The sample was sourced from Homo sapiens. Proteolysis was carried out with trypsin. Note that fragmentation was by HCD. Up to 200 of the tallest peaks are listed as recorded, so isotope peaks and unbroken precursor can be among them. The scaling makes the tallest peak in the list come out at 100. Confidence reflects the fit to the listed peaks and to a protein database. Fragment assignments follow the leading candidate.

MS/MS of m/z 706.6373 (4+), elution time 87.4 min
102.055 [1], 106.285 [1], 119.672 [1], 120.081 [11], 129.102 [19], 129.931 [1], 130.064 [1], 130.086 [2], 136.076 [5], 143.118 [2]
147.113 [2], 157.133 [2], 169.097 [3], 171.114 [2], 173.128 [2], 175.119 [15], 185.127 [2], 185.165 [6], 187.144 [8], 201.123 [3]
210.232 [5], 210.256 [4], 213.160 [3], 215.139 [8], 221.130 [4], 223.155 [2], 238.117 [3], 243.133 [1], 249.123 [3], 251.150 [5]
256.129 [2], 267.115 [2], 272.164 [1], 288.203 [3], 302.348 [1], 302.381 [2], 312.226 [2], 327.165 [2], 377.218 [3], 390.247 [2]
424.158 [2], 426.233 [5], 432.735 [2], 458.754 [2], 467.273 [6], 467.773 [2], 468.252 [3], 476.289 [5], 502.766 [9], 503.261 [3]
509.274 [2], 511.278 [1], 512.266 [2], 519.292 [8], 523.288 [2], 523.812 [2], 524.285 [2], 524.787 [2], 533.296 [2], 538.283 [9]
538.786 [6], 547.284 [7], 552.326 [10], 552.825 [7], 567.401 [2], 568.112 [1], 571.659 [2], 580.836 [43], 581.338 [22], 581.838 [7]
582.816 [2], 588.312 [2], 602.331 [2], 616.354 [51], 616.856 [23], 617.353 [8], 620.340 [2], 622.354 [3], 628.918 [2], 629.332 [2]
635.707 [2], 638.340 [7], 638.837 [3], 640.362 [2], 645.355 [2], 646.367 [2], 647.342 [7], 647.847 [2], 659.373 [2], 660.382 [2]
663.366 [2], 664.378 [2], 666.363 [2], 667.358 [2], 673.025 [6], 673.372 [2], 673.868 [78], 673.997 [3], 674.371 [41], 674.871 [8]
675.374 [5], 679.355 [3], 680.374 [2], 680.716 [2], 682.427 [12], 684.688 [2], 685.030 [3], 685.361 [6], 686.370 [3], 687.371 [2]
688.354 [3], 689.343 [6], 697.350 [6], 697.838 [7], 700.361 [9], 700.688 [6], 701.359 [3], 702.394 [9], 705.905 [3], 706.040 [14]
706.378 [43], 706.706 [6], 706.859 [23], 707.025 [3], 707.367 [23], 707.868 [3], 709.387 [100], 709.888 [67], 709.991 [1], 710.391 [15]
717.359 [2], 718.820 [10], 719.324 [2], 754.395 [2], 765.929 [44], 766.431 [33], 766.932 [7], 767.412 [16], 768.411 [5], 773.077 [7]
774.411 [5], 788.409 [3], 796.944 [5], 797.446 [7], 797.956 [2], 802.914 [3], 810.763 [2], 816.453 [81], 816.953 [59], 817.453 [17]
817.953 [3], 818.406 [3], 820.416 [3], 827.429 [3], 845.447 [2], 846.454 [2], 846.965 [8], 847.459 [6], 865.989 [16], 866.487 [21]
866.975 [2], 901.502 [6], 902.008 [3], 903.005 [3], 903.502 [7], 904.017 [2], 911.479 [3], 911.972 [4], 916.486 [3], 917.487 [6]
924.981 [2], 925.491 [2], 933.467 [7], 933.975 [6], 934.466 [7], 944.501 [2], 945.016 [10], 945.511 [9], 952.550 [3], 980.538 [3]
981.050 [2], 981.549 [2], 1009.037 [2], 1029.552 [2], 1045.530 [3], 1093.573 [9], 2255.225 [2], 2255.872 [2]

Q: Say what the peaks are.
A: y1 (175.119); y8++ (467.273); y9++ (523.812); y10++ (552.326); y11++ (580.836); y12++ (616.354); y13++ (673.868); y14++ (709.387); y15++ (765.929); y16++ (816.453); y17++ (865.989); y18++ (901.502); y19++ (945.016); y20++ (980.538); b2 (249.123); b3 (377.218); b4 (476.289); b6 (620.340); b7 (767.412); b8++ (432.735); b9++ (468.252); b11 (1093.573); b11++ (547.284); b13++ (647.342); y8-NH3++ (458.754); b6-H2O (602.331); b8-H2O (846.454); b9-H2O (917.487); b10-H2O++ (502.766); b10-NH3++ (503.261); b11-H2O++ (538.283); b12-NH3++ (588.312); b13-H2O++ (638.340); b16-NH3++ (788.409); a2 (221.130); int(AV-CO) (143.118); int(LA-CO) (157.133); int(PA) (169.097); int(AV) (171.114); int(VT-CO) (173.128); int(LA) (185.127); int(TL-CO) (187.144); int(VT) (201.123); int(TL) (215.139); int(PAS-H2O) (238.117); int(PAS) (256.129); int(PASA) (327.165); int(PASAV) (426.233); Imm-F (120.081); y8++ iso1 (467.773); b11-H2O++ iso1 (538.786); y10++ iso1 (552.825); y11++ iso1 (581.338); y11++ iso2 (581.838); y12++ iso1 (616.856); y12++ iso2 (617.353); b13-H2O++ iso1 (638.837); b13++ iso1 (647.847); y13++ iso1 (674.371); y13++ iso2 (674.871); y13++ iso3 (675.374); y14++ iso1 (709.888); y14++ iso2 (710.391); y15++ iso1 (766.431); y15++ iso2 (766.932); b7 iso1 (768.411); y16++ iso1 (816.953); y16++ iso2 (817.453); y16++ iso3 (817.953); y17++ iso1 (866.487); y18++ iso1 (902.008); y19++ iso1 (945.511)

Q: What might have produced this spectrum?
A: TFKVGSFPASAVTLADAGGLPATRPVHR 99%

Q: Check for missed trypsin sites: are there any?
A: 1 in total, after K3.

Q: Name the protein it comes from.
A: Non-receptor tyrosine-protein kinase TNK1 (TNK1, Q13470), residues 429 to 456.

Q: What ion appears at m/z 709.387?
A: m/z 709.387 is identified as y14++, representing the last 14 residues (ADAGGLPATRPVHR), charge 2+.